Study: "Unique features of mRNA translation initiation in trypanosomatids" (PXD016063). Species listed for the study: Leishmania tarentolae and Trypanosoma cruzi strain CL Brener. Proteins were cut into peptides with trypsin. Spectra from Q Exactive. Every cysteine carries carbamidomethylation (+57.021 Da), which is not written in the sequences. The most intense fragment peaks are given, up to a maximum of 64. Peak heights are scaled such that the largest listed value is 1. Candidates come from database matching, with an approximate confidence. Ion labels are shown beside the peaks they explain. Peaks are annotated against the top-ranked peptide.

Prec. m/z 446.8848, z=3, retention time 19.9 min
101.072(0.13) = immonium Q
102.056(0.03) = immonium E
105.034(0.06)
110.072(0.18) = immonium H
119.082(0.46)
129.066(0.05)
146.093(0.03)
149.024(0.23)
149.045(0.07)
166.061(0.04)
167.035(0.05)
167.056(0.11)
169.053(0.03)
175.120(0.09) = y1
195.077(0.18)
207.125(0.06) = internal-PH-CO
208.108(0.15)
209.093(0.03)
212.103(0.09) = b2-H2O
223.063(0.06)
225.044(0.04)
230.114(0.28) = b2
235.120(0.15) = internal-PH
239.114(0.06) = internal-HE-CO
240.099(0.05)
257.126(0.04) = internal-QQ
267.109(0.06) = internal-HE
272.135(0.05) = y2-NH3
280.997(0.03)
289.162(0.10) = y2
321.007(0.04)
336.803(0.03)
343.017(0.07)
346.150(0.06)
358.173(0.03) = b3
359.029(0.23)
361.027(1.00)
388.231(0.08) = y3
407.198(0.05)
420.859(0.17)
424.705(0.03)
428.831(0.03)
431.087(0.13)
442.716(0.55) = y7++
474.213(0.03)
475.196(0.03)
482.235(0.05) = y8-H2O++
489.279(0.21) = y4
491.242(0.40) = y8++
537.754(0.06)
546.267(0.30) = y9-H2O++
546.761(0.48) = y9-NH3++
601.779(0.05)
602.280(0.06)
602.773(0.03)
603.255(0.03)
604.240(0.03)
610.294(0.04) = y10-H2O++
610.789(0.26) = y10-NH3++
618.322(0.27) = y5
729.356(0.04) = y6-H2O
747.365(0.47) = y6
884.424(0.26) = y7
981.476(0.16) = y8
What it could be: {"TQQPHEETVNR": "99%"}
Mods: none; Precursor mass error: +0.1 ppm; Explained intensity: 56%; Bonds covered: 9 of 10; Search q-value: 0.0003; Neutral mass: 1337.633 Da